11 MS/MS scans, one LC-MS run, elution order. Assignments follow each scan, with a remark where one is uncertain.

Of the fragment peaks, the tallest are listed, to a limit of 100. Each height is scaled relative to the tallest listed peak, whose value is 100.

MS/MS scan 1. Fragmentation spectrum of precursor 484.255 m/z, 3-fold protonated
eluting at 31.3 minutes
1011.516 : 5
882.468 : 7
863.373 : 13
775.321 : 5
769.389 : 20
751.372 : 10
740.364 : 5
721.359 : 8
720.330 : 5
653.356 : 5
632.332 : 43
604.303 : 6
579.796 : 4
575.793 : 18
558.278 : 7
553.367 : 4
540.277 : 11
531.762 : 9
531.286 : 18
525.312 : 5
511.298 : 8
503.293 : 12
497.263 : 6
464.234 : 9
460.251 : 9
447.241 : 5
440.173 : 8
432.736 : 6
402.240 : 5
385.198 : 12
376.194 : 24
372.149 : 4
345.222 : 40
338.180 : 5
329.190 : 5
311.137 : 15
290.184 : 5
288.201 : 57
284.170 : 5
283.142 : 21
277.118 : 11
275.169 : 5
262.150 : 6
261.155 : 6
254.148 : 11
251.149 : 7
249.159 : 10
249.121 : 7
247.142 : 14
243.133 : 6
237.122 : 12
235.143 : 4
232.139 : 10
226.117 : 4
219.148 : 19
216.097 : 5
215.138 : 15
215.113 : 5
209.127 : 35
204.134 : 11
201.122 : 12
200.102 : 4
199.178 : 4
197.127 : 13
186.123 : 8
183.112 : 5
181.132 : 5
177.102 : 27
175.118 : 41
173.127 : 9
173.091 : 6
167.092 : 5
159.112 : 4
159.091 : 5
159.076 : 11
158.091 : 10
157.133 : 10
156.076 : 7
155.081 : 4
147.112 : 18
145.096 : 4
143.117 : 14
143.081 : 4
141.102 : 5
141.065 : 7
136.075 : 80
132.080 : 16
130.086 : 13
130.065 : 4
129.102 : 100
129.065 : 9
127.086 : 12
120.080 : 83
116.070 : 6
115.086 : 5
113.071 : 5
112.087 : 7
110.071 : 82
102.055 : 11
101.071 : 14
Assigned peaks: 120.080 is imm(F); 110.071 is imm(H); 136.075 is imm(Y); 632.332 is y6; 175.118 is y1; 345.222 is y3; 376.194 is y7-H2O^2; 769.389 is y7; 531.286 is y5; 385.198 is y7^2; 102.055 is imm(E); 158.091 is y1-NH3; 232.139 is y2; 460.251 is y4; 112.087 is imm(R-NH3); 882.468 is y8; 432.736 is y8-H2O^2; 1011.516 is y9; 215.113 is y2-NH3; 579.796 is y10^2
Putative IDs:
  KYFEIHTADLGR via the M+1 peak (confidence 0.99)
Calculated mass: 1448.7412 Da
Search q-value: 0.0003
Protein: Annexin (PHATR_44109, B5Y5D4)
Protein's organism: Phaeodactylum tricornutum
Order taken from the database: K1-Y2

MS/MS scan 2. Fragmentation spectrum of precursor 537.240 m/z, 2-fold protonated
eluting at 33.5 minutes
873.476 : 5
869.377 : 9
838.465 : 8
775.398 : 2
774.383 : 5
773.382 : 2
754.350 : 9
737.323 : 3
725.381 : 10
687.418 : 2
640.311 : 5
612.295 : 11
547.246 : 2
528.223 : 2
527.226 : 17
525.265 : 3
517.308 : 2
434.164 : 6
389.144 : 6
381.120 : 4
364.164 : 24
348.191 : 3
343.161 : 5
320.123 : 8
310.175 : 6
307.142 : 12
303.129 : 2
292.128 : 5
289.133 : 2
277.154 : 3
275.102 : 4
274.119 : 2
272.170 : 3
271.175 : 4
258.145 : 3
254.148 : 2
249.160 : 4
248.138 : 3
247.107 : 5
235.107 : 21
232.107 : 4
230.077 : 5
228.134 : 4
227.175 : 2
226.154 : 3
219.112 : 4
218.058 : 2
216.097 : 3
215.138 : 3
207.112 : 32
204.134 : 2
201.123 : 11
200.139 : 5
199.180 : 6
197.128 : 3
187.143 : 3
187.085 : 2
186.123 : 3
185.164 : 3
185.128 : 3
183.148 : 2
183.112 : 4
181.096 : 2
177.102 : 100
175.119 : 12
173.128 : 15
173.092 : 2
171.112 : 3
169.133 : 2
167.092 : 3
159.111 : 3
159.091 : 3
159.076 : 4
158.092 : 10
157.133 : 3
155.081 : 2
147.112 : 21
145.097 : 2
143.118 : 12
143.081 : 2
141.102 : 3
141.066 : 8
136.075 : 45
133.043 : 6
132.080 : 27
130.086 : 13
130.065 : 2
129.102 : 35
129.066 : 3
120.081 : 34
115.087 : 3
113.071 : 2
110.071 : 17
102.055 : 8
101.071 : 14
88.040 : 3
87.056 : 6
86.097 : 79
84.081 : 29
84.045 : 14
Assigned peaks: 177.102 is a1; 86.097 is imm(L/I); 136.075 is imm(Y); 129.102 is y1-H2O; 120.081 is imm(F); 84.081 is imm(K-NH3); 364.164 is y3; 147.112 is y1; 527.226 is y4; 130.086 is y1-NH3; 307.142 is y2; 869.377 is y7; 754.350 is y6; 320.123 is b2; 133.043 is imm(C(cam)); 434.164 is b3; 87.056 is imm(N); 640.311 is y5; 292.128 is a2; 343.161 is internal DNL; 200.139 is internal NL-CO; 230.077 is internal DN; 249.160 is internal LY-CO; 228.134 is internal NL; 381.120 is internal YGC(+57.02); 88.040 is imm(D); 277.154 is internal LY; 737.323 is y6-NH3; 547.246 is b4; 289.133 is y2-H2O; 218.058 is internal GC(+57.02)
Putative IDs:
  (+57.02)-FDNLYGC(+57.02)K (confidence 0.85)
  anything else (confidence 0.15)
Calculated mass: 1072.4648 Da
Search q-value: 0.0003
Protein: Adenosylhomocysteinase (PHATRDRAFT_18319, B7FT14)
Protein's organism: Phaeodactylum tricornutum
Order taken from the database: none

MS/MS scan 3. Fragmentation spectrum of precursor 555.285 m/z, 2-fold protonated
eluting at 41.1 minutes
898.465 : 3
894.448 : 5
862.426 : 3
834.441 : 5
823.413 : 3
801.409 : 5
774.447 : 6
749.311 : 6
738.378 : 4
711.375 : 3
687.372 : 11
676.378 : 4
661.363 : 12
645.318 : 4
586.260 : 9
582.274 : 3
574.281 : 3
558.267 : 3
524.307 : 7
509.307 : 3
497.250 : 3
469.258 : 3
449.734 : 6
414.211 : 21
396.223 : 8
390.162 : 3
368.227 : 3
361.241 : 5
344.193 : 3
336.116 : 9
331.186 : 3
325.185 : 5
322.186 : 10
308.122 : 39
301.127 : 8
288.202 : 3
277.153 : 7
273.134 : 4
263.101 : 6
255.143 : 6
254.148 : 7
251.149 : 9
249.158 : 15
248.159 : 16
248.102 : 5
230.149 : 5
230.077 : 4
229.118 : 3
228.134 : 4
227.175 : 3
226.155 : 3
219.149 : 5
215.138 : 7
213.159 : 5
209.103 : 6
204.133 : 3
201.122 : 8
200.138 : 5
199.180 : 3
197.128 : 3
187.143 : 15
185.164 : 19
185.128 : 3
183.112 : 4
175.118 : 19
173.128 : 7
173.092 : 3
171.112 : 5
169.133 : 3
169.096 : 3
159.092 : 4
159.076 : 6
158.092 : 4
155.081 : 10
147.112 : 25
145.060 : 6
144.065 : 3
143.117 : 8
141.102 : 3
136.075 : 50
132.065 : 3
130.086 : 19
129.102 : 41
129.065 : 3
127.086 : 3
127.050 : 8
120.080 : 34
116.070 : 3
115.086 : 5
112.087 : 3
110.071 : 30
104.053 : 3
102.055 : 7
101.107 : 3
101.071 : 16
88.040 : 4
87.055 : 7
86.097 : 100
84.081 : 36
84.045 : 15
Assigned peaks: 86.097 is imm(L/I); 136.075 is imm(Y); 129.102 is y1-H2O; 308.122 is a2; 84.081 is imm(K-NH3); 110.071 is imm(H); 147.112 is y1; 414.211 is internal YLH; 130.086 is y1-NH3; 248.159 is y2; 187.143 is internal IT-CO; 249.158 is internal YL-CO; 661.363 is y5; 251.149 is internal LH; 586.260 is b4; 336.116 is b2; 301.127 is internal HY; 524.307 is y4; 277.153 is internal YL; 215.138 is internal IT; 774.447 is y6; 145.060 is a1; 749.311 is b5; 361.241 is y3; 230.149 is y2-H2O; 273.134 is internal HY-CO; 88.040 is imm(D); 558.267 is a4; 197.128 is internal IT-H2O; 331.186 is y5^2; 469.258 is y7^2; 101.107 is imm(K)
Putative IDs:
  (+57.02)-DYLHYITK (confidence 0.45)
  D(+57.02)YLHYITK (confidence 0.40)
Protein: Small ribosomal subunit protein uS17 N-terminal domain-containing protein (PHATRDRAFT_28562, B7G2U6)
Protein's organism: Phaeodactylum tricornutum

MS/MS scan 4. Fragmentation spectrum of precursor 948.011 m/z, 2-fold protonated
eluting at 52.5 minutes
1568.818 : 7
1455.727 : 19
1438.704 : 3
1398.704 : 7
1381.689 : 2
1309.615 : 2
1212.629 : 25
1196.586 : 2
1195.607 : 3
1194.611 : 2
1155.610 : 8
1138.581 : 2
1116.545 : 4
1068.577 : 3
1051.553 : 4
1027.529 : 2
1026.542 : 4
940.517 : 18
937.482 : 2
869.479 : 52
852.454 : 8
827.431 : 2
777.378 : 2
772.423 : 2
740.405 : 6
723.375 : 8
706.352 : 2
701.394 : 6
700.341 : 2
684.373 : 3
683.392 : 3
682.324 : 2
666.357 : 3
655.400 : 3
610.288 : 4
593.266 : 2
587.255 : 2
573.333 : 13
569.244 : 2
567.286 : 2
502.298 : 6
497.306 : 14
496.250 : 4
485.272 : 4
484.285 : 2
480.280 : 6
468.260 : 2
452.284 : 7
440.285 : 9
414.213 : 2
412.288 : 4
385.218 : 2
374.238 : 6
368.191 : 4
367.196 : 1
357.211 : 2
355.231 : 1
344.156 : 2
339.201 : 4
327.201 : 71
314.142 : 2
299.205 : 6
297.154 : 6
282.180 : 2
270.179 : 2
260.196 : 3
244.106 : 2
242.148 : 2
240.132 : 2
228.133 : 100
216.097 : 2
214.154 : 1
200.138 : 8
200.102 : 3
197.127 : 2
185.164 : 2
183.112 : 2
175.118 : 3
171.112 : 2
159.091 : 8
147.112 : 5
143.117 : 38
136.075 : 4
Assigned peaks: 228.133 is b2; 327.201 is b3; 869.479 is y8; 143.117 is a1; 1212.629 is y12; 1455.727 is y14; 940.517 is y9; 497.306 is b5; 573.333 is y5; 440.285 is b4; 200.138 is a2; 1155.610 is y11; 159.091 is imm(W); 852.454 is y8-NH3; 1398.704 is y13; 1568.818 is y15; 374.238 is y3; 701.394 is y6; 740.405 is b7; 299.205 is a3; 297.154 is internal QAP; 502.298 is y4; 147.112 is y1; 496.250 is internal PAQAQ; 412.288 is a4; 368.191 is internal QAPA; 610.288 is internal PAQAQN; 485.272 is y4-NH3; 1051.553 is y10-NH3; 1026.542 is b10; 684.373 is y6-NH3; 1068.577 is y10; 1438.704 is y14-NH3; 1195.607 is y12-NH3; 683.392 is b6; 200.102 is internal QA; 260.196 is y2; 772.423 is y7; 270.179 is internal GVI; 244.106 is internal GW; 240.132 is internal APA; 484.285 is y4-H2O; 414.213 is internal IGWG; 937.482 is b9-H2O; 344.156 is internal GSQA; 357.211 is y3-NH3; 171.112 is b1; 1381.689 is y13-NH3; 216.097 is internal SQ; 1138.581 is y11-NH3; 314.142 is internal AQN; 1194.611 is b12; 827.431 is b8
Putative IDs:
  (+57.02)-IGVIGWGSQAPAQAQNLK (confidence 0.85)
  anything else (confidence 0.15)
Calculated mass: 1894.0061 Da
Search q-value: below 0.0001
Order taken from the database: none

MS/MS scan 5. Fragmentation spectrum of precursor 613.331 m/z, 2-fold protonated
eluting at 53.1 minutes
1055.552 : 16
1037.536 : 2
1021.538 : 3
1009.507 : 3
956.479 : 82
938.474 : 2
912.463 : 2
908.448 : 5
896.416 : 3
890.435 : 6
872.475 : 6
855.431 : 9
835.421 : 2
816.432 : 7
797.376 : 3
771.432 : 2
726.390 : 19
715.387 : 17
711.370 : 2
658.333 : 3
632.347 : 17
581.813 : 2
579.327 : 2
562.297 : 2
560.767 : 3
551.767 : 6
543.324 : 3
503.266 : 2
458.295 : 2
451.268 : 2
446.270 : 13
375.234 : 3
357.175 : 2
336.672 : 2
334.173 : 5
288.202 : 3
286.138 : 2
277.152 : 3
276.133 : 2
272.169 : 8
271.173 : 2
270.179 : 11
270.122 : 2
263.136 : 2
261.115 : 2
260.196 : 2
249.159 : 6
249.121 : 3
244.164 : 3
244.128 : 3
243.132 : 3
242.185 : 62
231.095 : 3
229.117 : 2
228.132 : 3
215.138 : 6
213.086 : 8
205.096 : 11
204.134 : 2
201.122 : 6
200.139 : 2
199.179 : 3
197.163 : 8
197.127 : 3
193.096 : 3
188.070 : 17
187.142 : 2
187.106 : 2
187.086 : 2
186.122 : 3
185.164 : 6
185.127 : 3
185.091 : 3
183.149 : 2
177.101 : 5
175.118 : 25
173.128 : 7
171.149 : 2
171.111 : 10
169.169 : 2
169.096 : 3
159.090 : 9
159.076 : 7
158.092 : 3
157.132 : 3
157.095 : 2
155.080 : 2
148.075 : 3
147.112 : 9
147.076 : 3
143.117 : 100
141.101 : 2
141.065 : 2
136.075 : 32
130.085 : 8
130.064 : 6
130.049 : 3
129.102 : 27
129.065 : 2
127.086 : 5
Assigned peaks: 143.117 is a1; 956.479 is y7; 242.185 is a2; 136.075 is imm(Y); 175.118 is y1; 726.390 is y5; 1055.552 is y8; 270.179 is b2; 171.111 is b1; 855.431 is y6; 213.086 is internal TE-H2O; 173.128 is internal VT-CO; 249.159 is internal YL-CO; 201.122 is internal VT; 277.152 is internal YL; 288.202 is y2; 158.092 is y1-NH3; 231.095 is internal TE; 1037.536 is y8-H2O; 276.133 is internal FQ; 451.268 is y3; 579.327 is y4; 938.474 is b7; 562.297 is y4-NH3; 271.173 is y2-NH3
Putative IDs:
  (+57.02)-LVTEFQYLR (confidence 0.85)
  anything else (confidence 0.15)
Calculated mass: 1224.6503 Da
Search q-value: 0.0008
Protein: V-type proton ATPase subunit (PHATR_21030, B5Y3H8)
Protein's organism: Phaeodactylum tricornutum
Order taken from the database: none

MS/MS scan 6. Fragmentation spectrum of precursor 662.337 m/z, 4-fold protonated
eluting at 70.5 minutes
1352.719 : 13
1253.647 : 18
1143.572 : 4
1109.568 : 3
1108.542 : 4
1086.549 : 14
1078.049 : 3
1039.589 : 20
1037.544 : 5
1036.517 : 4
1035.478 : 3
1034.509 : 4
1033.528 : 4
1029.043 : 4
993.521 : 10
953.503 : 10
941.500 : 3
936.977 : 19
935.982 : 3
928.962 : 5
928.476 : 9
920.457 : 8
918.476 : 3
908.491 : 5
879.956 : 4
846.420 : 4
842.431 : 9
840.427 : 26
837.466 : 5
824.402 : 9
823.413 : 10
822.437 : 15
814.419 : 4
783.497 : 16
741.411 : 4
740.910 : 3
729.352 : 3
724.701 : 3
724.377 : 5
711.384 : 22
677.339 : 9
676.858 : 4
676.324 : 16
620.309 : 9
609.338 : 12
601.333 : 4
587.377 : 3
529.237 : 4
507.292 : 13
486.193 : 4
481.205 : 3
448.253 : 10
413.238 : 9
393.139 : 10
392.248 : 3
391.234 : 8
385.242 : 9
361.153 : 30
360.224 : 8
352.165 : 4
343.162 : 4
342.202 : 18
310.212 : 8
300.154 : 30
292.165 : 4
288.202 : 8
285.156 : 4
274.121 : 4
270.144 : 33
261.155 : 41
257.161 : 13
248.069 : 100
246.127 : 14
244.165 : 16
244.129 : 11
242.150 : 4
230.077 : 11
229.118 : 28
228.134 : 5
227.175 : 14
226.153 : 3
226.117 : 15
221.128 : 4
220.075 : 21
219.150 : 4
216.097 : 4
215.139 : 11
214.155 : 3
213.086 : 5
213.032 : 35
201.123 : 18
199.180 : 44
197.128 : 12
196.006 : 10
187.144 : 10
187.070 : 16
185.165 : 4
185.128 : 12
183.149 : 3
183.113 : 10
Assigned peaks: 248.069 is b2; 261.155 is y2; 361.153 is b3; 300.154 is internal LDA; 840.427 is y7; 711.384 is y6; 220.075 is a2; 936.977 is y16^2; 1253.647 is y11; 342.202 is internal LLD; 822.437 is y14^2; 1086.549 is y19^2; 1352.719 is y12; 507.292 is y4; 244.129 is y2-NH3; 953.503 is y8; 993.521 is y17^2; 448.253 is internal YKVG; 393.139 is internal NDY; 413.238 is internal LLDA; 928.476 is y16-NH3^2; 360.224 is y3; 391.234 is internal YKV; 343.162 is internal IND; 879.956 is y15^2; 1029.043 is y18^2; 741.411 is y13^2 M+1; 676.858 is y12^2; 352.165 is internal GFF; 1143.572 is b20^2; 740.910 is y13^2; 481.205 is internal EGFF; 1078.049 is y19-NH3^2; 724.701 is y19^3
Putative IDs:
  SC(+57.02)LLDAINDYKVGDKIEGFFVNK via the M+1 peak (confidence 0.99)
Calculated mass: 2644.3207 Da
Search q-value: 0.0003
Protein: SET domain-containing protein (PTTT1_LOCUS2480, A0A8J9RY90)
Protein's organism: Phaeodactylum tricornutum
Order taken from the database: S1-C2, G13-K15, G18-F19, N22-K23

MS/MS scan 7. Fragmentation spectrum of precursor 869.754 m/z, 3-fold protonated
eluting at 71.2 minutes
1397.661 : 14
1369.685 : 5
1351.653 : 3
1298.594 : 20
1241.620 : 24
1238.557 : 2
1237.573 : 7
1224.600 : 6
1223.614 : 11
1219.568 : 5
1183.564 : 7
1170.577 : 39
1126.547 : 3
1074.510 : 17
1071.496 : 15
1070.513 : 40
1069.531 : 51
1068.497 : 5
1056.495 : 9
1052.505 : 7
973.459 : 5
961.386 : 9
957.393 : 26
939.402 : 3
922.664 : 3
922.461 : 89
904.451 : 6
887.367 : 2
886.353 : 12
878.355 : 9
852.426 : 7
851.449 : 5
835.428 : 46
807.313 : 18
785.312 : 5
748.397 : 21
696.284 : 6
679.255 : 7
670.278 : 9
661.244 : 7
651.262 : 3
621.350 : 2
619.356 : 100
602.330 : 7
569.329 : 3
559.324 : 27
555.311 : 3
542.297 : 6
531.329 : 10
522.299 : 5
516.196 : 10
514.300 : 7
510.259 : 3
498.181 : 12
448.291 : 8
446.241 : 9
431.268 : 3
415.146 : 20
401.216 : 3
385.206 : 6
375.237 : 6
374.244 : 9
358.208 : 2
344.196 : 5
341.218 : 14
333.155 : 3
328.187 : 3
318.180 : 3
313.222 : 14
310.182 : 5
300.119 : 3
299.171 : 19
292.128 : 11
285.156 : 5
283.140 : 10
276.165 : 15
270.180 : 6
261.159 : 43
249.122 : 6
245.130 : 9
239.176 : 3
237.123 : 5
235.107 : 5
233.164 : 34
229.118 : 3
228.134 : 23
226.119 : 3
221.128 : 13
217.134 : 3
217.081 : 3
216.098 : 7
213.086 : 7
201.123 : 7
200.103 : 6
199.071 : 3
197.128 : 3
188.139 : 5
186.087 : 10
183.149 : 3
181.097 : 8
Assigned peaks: 619.356 is y5; 922.461 is y8; 1069.531 is y9; 835.428 is y7; 261.159 is b2; 1170.577 is y10; 233.164 is a2; 559.324 is b5; 1241.620 is y11; 748.397 is y6; 415.146 is internal PDSD; 299.171 is internal LGQ; 1074.510 is b10; 276.165 is y2; 221.128 is internal TF-CO; 292.128 is internal YQ; 1223.614 is y11-H2O; 531.329 is a5; 283.140 is internal GQP; 186.087 is internal GQ; 516.196 is internal PDSDT; 1056.495 is b10-H2O; 245.130 is internal PF; 374.244 is b3; 213.086 is internal PD; 602.330 is y5-NH3; 1237.573 is b11; 1052.505 is y9-NH3; 679.255 is internal PDSDTY; 201.123 is internal VT; 1224.600 is y11-NH3; 375.237 is y3; 200.103 is internal QA; 542.297 is b5-NH3; 904.451 is y8-H2O; 249.122 is internal TF; 1369.685 is y12; 310.182 is y5^2; 973.459 is b9; 344.196 is internal PFV; 1219.568 is b11-H2O; 522.299 is y4; 235.107 is internal FS; 300.119 is internal PDS; 217.134 is internal PF-CO; 1351.653 is y12-H2O; 431.268 is b4; 199.071 is internal DT-H2O; 226.119 is internal QP; 217.081 is internal DT; 358.208 is y3-NH3
Putative IDs:
  FLLGQPDSDTYQATFSSEPFVTR via the M+1 peak (confidence 0.99)
Calculated mass: 2605.2336 Da
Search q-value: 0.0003
Protein: Uncharacterized protein (PTTT1_LOCUS28872, A0A8J9T5T7)
Protein's organism: Phaeodactylum tricornutum
Order taken from the database: F1-L2, P6-D9, T22-R23

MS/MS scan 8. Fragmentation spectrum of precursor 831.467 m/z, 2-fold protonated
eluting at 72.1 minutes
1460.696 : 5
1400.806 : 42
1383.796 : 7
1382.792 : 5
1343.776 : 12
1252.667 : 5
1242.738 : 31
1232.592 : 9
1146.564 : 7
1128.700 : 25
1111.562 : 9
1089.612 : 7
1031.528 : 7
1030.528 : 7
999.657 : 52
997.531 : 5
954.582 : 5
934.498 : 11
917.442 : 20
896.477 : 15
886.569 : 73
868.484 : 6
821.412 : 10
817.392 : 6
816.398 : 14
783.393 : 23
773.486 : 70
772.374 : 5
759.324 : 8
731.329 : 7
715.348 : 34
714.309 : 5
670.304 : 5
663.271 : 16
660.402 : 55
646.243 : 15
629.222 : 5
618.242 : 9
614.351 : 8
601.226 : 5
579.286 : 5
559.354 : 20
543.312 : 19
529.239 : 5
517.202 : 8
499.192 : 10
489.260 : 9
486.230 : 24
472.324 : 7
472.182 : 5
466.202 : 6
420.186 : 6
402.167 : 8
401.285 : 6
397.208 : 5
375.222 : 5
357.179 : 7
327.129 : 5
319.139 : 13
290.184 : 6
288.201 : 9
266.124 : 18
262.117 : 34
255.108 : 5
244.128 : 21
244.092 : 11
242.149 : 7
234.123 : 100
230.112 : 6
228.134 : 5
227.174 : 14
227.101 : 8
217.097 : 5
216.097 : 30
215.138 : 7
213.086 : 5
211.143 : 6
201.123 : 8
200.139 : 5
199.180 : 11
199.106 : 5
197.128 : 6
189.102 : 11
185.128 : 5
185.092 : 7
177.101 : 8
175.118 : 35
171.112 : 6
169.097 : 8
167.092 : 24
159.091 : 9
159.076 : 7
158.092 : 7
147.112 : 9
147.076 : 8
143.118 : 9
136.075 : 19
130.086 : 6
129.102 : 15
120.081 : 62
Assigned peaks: 234.123 is a2; 886.569 is y8; 773.486 is y7; 120.081 is imm(F); 660.402 is y6; 999.657 is y9; 1400.806 is y13; 175.118 is y1; 262.117 is b2; 1242.738 is y11; 216.097 is internal TN; 1128.700 is y10; 559.354 is y5; 663.271 is b6; 646.243 is b6-NH3; 227.174 is internal LL; 319.139 is b3; 1343.776 is y12; 244.092 is internal NE; 199.180 is internal LL-CO; 288.201 is y2; 517.202 is b5-NH3; 759.324 is b7-NH3; 472.324 is y4; 215.138 is internal LT; 158.092 is y1-NH3; 159.076 is internal GT; 1383.796 is y13-H2O M+1; 420.186 is b4; 197.128 is internal LT-H2O; 401.285 is y3; 185.128 is internal AL; 1382.792 is y13-H2O
Putative IDs:
  (+57.02)-GFGTNELLLTSALIR (confidence 0.50)
  anything else (confidence 0.50)

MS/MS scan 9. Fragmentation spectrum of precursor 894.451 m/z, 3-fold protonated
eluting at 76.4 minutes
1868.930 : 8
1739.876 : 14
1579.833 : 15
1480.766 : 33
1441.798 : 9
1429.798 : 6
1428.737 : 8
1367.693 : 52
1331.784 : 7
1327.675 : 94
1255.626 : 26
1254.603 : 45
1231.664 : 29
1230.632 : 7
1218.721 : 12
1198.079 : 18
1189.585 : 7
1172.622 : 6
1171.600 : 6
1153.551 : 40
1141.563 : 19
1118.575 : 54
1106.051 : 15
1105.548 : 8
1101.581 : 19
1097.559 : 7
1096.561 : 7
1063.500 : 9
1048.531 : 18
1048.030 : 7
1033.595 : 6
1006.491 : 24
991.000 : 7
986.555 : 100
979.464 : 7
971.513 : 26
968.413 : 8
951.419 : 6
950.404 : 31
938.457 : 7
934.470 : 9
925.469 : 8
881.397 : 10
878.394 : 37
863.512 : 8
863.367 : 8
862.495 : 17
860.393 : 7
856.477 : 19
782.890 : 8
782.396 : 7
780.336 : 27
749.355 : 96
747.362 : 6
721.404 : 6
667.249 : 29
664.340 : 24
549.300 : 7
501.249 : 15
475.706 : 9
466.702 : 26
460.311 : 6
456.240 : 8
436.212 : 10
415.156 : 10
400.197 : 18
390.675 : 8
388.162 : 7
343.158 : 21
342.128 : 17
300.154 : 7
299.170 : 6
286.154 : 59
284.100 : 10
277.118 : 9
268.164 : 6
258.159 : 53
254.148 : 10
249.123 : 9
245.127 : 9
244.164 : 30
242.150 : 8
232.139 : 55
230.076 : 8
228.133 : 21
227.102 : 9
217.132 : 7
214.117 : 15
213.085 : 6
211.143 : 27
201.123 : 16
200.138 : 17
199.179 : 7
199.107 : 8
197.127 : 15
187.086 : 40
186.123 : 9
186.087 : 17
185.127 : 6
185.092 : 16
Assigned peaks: 749.355 is y7; 286.154 is b2; 232.139 is y2; 258.159 is a2; 1367.693 is y12; 1254.603 is y11; 1153.551 is y10; 878.394 is y8; 1480.766 is y13; 1006.491 is y9; 343.158 is internal DNI; 400.197 is b3; 1048.531 is y18^2 M+1; 1198.079 is y21^2; 1579.833 is y14; 1106.051 is y19^2 M+1; 501.249 is internal IQC(+57.02)V; 1739.876 is y15; 415.156 is internal NADN; 934.470 is y16^2; 925.469 is y16-H2O^2; 1105.548 is y19^2; 1189.585 is y21-NH3^2; 860.393 is y8-H2O; 388.162 is internal QC(+57.02)V; 991.000 is y17^2; 1048.030 is y18^2
Putative IDs:
  VWNADNIQC(+57.02)VILTFKEPFGTDGR via the M+1 peak (confidence 0.90)
Calculated mass: 2679.3115 Da
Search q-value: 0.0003
Protein: glucose-6-phosphate dehydrogenase (NADP(+)) (PTTT1_LOCUS6540, A0A8J9SF51)
Protein's organism: Phaeodactylum tricornutum
Order taken from the database: V1-W2, P17-D21, G22-R23

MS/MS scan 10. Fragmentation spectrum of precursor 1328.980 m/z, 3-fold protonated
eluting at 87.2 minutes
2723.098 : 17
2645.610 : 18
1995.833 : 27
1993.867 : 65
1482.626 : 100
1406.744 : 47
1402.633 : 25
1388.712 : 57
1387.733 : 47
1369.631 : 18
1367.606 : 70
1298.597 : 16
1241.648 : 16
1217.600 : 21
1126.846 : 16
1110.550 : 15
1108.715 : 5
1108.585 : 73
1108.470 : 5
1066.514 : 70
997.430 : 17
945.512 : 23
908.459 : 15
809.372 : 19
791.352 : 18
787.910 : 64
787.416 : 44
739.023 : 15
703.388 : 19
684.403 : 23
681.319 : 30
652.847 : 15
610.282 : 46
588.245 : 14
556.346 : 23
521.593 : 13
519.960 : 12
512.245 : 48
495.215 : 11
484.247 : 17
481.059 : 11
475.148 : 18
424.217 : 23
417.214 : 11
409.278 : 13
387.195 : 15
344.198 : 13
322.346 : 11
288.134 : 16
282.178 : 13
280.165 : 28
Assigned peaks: 1482.626 is y14; 1108.585 is b9; 1066.514 is y10; 1367.606 is y13; 1993.867 is y19; 1388.712 is b12-NH3; 512.245 is internal PSNNV; 1387.733 is b12-H2O; 610.282 is y5; 681.319 is y6; 424.217 is y3; 556.346 is b5; 945.512 is b8; 684.403 is b6; 809.372 is y7; 791.352 is y15^2; 997.430 is y19^2; 288.134 is internal TW; 409.278 is internal PVLV; 344.198 is b3
Putative IDs:
  FPVLVQFNYPVTWVVTTPSNNVN(+0.98)GEDGTVQAGEYNK (confidence 0.90)
Calculated mass: 3983.9218 Da
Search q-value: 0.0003
Protein: PsbP C-terminal domain-containing protein (PTTT1_LOCUS44859, A0A8J9T4G4)
Protein's organism: Phaeodactylum tricornutum
Order taken from the database: F1-V3, L4-V5, F7-N8, P10-T17, P18-N21, G24-D26, G27-V29, G32-E33, Y34-K36

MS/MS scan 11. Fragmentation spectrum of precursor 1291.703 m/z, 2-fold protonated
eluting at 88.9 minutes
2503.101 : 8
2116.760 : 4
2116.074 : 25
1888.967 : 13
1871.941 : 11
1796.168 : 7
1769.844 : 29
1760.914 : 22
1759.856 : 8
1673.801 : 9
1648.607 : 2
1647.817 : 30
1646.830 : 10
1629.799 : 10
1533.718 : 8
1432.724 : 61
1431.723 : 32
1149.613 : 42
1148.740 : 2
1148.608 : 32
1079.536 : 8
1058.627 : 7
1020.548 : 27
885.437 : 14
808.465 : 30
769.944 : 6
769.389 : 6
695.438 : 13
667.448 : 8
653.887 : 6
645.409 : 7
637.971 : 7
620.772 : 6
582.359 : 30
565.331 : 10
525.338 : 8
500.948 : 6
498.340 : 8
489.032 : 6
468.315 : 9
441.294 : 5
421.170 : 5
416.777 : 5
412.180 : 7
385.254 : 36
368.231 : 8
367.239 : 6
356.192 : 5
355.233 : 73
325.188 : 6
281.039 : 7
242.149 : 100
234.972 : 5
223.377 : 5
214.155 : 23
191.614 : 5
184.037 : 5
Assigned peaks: 242.149 is b2; 355.233 is b3; 1149.613 is y9 M+1; 385.254 is y3; 1431.723 is y12; 1148.608 is y9; 582.359 is b6; 808.465 is y6; 1020.548 is y8; 214.155 is a2; 695.438 is b7; 1646.830 is y14; 1629.799 is y14-NH3; 468.315 is b4; 525.338 is b5; 667.448 is a7; 498.340 is y4; 368.231 is y3-NH3; 412.180 is internal PADQ; 645.409 is y5; 356.192 is internal QIN
Putative IDs:
  (+57.02)-IALLGGIQINTPADQPDYFLPLR (confidence 0.75)
  anything else (confidence 0.25)

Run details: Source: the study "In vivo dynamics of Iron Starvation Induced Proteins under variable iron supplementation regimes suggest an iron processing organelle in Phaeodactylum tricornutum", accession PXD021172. Derived from Phaeodactylum tricornutum. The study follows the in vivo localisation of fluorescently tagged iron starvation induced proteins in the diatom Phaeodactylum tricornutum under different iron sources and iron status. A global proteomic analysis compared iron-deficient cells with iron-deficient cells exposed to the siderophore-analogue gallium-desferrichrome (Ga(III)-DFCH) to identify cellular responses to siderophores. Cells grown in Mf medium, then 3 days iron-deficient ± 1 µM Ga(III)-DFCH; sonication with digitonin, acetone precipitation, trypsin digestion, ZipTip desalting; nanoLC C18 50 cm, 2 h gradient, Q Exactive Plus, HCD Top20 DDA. Sample conditions: material: cells. The protease here was trypsin. Spectra were acquired on Q Exactive Plus.